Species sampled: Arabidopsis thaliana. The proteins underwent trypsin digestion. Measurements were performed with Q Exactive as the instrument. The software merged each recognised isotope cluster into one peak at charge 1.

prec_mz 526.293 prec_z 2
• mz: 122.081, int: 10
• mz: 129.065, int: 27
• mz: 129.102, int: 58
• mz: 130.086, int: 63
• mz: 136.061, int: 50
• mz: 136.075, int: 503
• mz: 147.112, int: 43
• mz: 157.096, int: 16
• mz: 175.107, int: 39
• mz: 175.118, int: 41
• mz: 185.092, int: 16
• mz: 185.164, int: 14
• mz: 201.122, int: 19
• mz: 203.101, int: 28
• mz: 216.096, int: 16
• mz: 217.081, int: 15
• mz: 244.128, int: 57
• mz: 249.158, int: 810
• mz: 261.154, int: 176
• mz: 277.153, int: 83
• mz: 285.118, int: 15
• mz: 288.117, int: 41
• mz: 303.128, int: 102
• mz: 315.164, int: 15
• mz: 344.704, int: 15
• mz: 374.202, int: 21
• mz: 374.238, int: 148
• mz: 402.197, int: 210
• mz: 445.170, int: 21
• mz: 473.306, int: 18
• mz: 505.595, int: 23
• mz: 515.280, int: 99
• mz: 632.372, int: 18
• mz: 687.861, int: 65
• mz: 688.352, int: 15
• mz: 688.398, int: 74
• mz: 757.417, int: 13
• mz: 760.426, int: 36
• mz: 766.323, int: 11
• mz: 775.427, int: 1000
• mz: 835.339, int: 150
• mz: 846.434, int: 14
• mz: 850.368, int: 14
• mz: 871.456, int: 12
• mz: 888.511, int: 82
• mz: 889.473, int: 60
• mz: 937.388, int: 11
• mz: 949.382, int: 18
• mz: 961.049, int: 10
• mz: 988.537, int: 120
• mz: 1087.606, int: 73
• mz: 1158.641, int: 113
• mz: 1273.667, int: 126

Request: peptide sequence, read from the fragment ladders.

Precursor: m/z 526.293; charge: 2+; neutral mass: 1050.571 Da.

Reading the y ions from the C-terminus, with water plus a proton (19.018) as the start:
y1 147.112: +128.094 = K
y2 261.154: +114.042 = N
y3 374.238: +113.084 = L/I
y4 473.306: +99.068 = V
y6 688.398: +215.092 = a gap, perhaps N + T, or Q + S
y7 775.427: +87.029 = S
y8 888.511: +113.084 = L/I
Taking the last y ion from MH+ leaves 163.07 = Y

What the steps support is YLS[215.092]VLNK; they leave the rest open. I and L are not distinguished.

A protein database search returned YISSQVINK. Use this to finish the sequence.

Gap 215.092 -> SQ (215.091)
Total: 1050.571 Da calculated, 1050.571 Da from the precursor.

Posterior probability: 99%
Annotation:
ion	m/z
y1 +K	147.112
y2 +N	261.154
y3 +I	374.238
y4 +V	473.306
y6 +SQ	688.398
y6(2+)	344.704
y7 +S	775.427
y8 +I	888.511
b2 +YI	277.153
y1-H2O	129.102
y1-NH3	130.086
y2-NH3	244.128
y7-H2O	757.417
a2	249.158
internal IS	201.122
internal SQ	216.096
internal SSQ-H2O	285.118
internal SSQ	303.128
internal SQV	315.164
internal SSQV	402.197
Imm-Y	136.075